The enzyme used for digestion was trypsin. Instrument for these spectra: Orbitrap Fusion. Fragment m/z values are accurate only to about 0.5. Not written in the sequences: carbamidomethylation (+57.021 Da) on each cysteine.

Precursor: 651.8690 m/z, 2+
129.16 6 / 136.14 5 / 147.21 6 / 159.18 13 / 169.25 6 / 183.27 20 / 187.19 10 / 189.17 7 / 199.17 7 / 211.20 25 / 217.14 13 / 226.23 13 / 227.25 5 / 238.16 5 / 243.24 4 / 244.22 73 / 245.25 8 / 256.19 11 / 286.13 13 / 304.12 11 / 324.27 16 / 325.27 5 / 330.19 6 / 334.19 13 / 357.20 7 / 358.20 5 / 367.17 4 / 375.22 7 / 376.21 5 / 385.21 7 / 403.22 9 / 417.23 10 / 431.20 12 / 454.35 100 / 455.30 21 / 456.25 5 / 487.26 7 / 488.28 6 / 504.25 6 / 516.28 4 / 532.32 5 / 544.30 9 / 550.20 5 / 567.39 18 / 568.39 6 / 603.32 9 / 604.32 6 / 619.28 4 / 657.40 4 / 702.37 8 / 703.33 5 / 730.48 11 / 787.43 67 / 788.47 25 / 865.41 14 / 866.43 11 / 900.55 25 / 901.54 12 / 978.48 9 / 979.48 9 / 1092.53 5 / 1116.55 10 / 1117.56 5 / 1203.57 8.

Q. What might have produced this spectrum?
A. VSSELGYIPLPK (near certain, 99%)

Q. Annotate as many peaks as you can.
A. 129.16 is y1-18 | 136.14 is imm(Y) | 147.21 is y1 | 159.18 is a2 | 169.25 is b2-18 | 187.19 is b2 | 226.23 is y2-18 | 244.22 is y2 | 256.19 is b3-18 | 357.20 is y3 | 375.22 is a4 | 385.21 is b4-18 | 403.22 is b4 | 454.35 is y4 | 455.30 is y4 13C | 516.28 is b5 | 567.39 is y5 | 568.39 is y5 13C | 730.48 is y6 | 787.43 is y7 | 788.47 is y7 13C | 900.55 is y8 | 901.54 is y8 13C | 1116.55 is y10 | 1117.56 is y10 13C | 1203.57 is y11

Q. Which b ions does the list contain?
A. b2, b4 and b5.

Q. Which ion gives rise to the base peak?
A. The m/z 454.35 peak is y4, meaning the last 4 residues (PLPK), charge 1+.

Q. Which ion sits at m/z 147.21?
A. It is y1 at m/z 147.21: the last residue (K), charge 1+.